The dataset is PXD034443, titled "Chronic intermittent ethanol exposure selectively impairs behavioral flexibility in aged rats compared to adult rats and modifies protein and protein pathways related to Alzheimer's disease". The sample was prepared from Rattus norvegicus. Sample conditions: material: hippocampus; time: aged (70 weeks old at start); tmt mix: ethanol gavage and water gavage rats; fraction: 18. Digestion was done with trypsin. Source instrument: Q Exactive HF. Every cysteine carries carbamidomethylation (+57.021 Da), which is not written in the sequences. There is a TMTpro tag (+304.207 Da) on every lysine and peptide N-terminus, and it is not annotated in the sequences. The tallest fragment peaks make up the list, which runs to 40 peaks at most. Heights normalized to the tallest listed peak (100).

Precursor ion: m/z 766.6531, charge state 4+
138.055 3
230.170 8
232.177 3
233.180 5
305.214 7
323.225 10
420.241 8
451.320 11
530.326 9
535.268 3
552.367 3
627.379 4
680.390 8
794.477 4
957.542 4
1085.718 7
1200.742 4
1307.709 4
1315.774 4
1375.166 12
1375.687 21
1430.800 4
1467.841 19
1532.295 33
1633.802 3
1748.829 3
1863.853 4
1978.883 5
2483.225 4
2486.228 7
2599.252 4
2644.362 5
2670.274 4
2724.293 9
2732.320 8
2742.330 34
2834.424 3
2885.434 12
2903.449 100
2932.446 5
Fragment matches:
451.32	y1
552.37	y2
1085.72	y4
1200.74	y5
1315.77	y6
1430.80	y7
2644.36	y15
420.24	b1
535.27	b2
1633.80	b9
1748.83	b10
1863.85	b11
1978.88	b12
1532.30	precursor^2
305.21	intact tag
Likeliest peptide: N[+0.9840]DESGFMKDDDDKTTK
Certainty: confident, 99%
PTMs: deamidation on N1; Error: -0.9 ppm; Explained intensity: 26%; Protein match: Pro-MCH (Pmch, P14200); Position in protein: 68-83; Species: Rattus norvegicus